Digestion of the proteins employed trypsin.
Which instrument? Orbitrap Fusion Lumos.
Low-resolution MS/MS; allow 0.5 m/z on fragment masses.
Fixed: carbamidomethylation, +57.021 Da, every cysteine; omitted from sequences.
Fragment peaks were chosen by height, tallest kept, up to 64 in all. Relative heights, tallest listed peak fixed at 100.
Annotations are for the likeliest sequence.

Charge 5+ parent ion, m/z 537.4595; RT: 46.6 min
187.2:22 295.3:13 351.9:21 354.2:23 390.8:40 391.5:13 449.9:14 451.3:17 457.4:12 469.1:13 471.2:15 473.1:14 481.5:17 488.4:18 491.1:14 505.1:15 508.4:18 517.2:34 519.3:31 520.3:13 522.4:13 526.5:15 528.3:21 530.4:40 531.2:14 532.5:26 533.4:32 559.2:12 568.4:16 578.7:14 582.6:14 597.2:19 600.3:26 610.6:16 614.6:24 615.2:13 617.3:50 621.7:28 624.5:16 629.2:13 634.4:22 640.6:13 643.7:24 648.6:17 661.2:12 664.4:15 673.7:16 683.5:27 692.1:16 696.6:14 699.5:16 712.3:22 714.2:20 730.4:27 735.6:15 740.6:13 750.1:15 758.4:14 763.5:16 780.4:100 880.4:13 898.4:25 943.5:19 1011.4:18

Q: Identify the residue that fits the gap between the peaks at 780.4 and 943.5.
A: For a gap of 163.1, the match is tyrosine (Y), with residue mass 163.1.

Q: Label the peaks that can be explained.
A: 568.4 y5+, 683.5 y6+ +D, 780.4 y7+ +P, 390.8 y7++, 943.5 y8+ +Y, 533.4 y14+++, 457.4 b4+, 617.3 b5+ +C, 730.4 b6+ +I, 451.3 y4-H2O+, 600.3 b5-NH3+, 187.2 a2+

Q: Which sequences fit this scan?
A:
- DVKNCIIWGNHSSTQYPDVNHAK: firm

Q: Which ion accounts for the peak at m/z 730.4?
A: The identity of the m/z 730.4 peak is b6+: the first 6 residues (DVKNCI), charge 1+.

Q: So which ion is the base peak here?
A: That's y7+ at m/z 780.4, in other words the last 7 residues (PDVNHAK), charge 1+.

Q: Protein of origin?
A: Malate dehydrogenase (MDH1, A0A6J0UFW8), residues 177 to 199.

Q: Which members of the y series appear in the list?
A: y5, y6, y7, y8 and y14.